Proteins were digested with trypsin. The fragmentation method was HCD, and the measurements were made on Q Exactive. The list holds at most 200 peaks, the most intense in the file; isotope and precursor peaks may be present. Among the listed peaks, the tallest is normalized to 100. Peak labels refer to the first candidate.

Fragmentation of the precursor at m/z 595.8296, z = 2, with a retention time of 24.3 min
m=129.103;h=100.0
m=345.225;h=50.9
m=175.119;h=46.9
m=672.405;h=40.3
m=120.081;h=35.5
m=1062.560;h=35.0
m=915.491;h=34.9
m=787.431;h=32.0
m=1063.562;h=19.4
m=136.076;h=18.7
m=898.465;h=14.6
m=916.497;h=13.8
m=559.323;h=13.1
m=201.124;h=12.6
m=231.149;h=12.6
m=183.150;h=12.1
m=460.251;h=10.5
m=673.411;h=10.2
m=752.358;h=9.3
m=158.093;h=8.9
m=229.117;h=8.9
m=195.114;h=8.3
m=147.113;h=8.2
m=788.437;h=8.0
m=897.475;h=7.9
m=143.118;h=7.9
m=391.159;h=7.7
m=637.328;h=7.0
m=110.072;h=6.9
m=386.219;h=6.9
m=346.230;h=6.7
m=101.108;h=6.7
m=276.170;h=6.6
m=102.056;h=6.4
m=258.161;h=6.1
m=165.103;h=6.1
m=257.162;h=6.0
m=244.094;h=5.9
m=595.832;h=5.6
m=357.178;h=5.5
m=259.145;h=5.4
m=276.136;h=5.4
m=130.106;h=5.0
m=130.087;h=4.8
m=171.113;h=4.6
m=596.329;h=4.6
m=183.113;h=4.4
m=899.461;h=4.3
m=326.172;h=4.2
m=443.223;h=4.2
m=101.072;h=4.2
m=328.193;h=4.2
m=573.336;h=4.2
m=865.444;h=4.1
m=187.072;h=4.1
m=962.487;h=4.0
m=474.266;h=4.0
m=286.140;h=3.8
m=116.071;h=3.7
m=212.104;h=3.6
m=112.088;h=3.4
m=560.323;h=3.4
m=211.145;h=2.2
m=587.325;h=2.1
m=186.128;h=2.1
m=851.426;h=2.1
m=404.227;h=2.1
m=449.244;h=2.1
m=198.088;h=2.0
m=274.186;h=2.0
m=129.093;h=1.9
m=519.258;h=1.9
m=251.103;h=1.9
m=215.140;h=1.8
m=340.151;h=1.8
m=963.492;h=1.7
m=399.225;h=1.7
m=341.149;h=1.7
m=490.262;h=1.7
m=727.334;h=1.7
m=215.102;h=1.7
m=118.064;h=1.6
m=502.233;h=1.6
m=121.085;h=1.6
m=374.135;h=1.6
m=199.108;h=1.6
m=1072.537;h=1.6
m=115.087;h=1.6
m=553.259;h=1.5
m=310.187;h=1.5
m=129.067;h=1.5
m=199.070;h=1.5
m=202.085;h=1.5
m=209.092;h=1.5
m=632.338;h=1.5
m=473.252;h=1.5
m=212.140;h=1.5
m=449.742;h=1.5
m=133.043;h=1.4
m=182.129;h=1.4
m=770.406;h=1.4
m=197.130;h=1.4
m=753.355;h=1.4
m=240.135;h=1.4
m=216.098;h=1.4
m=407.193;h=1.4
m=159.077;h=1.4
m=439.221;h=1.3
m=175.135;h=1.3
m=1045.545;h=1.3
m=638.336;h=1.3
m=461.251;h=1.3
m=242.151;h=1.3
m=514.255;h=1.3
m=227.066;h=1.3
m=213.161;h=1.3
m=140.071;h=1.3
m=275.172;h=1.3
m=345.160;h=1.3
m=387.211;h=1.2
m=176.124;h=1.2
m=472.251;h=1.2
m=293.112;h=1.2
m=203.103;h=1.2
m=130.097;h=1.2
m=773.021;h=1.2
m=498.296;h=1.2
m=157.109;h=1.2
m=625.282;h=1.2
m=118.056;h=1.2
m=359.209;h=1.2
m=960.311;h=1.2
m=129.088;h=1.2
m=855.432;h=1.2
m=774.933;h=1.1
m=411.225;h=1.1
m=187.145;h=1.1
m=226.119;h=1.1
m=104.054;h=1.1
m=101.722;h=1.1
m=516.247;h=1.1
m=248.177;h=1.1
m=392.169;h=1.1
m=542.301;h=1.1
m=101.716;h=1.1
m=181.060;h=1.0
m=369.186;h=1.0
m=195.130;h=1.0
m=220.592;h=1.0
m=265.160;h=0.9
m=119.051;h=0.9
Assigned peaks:
imm. Q 101.07
a1 101.11
imm. R-17 112.09
imm. F 120.08
imm. F isotope 121.09
internal AV-28 143.12
y1-18 157.11
y1-17 158.09
internal DA-28 159.08
internal AV 171.11
y1 175.12
y1 isotope 176.12
internal DA 187.07
internal DL-28 201.12
internal LV 213.16
internal VD 215.10
internal QD-28 216.10
internal DL 229.12
internal QD 244.09
a2 248.18
y2-17 257.16
b2-18 258.16
b2-17 259.15
y2 274.19
internal FQ 276.14
b2 276.17
internal VDA 286.14
y3-17 328.19
y3 345.23
y3 isotope 346.23
internal QDL 357.18
b3-18 386.22
internal FQD 391.16
internal LVDA 399.23
b3 404.23
y4-17 443.22
y8-18(2+) 449.24
y8-18(2+) isotope 449.74
y4 460.25
y4 isotope 461.25
b4-17 502.23
b4 519.26
y5-17 542.30
y5 559.32
y5 isotope 560.32
precursor-17(2+) 587.33
precursor(2+) 595.83
precursor(2+) isotope 596.33
b5 632.34
y6 672.41
y6 isotope 673.41
y7-17 770.41
y7 787.43
y7 isotope 788.44
y8-18 897.48
y8-17 898.47
y8-17 isotope 899.46
y8 915.49
y8 isotope 916.50
y9-17 1045.55
y9 1062.56
y9 isotope 1063.56
Top hit: KFQDLVDAVR
Probability correct: 99%
Modified residues: none; Molecular formula: C53H87N15O16; Explained intensity: 63%; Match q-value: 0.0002; Source protein: Thrombospondin-1 (THBS1, P07996); Taxon: Homo sapiens; Order not shown by the fragments: none